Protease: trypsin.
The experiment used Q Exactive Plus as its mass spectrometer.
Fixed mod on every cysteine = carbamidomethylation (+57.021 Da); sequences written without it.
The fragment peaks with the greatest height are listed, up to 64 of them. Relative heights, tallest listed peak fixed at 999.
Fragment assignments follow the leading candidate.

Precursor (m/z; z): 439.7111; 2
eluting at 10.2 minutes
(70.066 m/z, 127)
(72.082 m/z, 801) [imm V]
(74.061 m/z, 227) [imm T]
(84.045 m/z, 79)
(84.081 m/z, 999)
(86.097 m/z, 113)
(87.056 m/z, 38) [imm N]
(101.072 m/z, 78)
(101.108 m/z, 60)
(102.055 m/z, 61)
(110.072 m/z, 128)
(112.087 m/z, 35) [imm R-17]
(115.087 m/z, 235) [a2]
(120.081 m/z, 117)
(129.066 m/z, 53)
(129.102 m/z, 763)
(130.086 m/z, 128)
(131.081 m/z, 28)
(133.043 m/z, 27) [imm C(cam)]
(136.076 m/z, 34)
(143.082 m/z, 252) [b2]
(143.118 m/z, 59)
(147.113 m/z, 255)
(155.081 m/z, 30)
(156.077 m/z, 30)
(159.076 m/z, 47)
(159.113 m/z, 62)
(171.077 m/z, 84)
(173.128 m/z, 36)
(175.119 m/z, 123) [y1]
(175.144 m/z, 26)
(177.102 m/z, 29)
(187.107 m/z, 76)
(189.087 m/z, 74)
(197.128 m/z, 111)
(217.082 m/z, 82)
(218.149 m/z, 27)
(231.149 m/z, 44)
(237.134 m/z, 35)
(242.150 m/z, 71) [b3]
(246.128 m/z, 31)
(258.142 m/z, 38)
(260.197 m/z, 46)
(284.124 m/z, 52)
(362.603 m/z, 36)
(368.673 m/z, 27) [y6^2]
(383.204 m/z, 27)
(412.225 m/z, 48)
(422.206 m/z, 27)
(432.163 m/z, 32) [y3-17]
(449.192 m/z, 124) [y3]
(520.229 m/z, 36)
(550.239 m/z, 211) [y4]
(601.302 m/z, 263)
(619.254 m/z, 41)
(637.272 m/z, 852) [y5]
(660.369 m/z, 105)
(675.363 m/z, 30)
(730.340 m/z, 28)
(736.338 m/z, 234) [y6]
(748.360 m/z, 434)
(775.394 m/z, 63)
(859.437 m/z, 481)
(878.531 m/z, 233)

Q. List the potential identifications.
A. AAVSTNCR, probability 0.99